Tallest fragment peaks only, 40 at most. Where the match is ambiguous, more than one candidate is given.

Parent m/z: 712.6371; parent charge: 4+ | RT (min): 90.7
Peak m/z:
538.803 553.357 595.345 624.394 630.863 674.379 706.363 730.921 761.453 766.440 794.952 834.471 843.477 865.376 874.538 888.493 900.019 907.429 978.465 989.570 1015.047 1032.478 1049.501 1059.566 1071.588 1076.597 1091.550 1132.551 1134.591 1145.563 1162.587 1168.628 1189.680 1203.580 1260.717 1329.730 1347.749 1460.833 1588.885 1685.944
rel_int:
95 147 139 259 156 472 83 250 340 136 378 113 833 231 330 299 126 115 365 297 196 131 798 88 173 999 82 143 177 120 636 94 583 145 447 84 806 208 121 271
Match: ALANAAGHLDDLPGALSALSDLHAHKLR
How sure: confident
Modifications: none
Theoretical neutral mass: 2846.5151 Da
Precursor mass error: +1.5 ppm
Share of listed intensity explained: 88%
Backbone bonds with an ion: 17 of 27
Specificity: one end was not made by the enzyme
Order taken from the database: A1-A6, G7-H8, H25-R28
Interpreted peaks:
1076.597 y9
843.477 y16^2+
1347.749 y12
1049.501 b11
1162.587 b12
1189.680 y10
674.379 y12^2+
1260.717 y11
794.952 y15^2+
761.453 y6
874.538 y7
989.570 y8
1685.944 y16
624.394 y5
730.921 y13^2+
1460.833 y13
1015.047 y19^2+
1134.591 a12
1071.588 y20^2+
630.863 y11^2+
553.357 y4
595.345 y10^2+
766.440 y14^2+
1032.478 b11-NH3
900.019 y17^2+
1588.885 y15
1145.563 b12-NH3
834.471 y16-H2O^2+
538.803 y9^2+
1168.628 y22^2+
1059.566 y9-NH3
1329.730 y12-H2O
706.363 b8

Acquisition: Source species: Mus musculus. This study follows the proteome of the mouse mandible (dentary) through post-mortem time to see which cellular pathways persist or change after death. Dentaries from adult male mice kept at 21 °C after death were collected at 1, 3, 6, 24, 96, 168 and 720 h post-mortem, with three or four dentaries per time point, and compared by label-free spectral counting. Sample conditions: strain: CBB6F1; material: mandible (dentary); genotype: wild type; treatment: post-mortem at 21 °C; time: 24 h post-mortem. The proteins underwent trypsin digestion. Spectra were acquired on Q Exactive.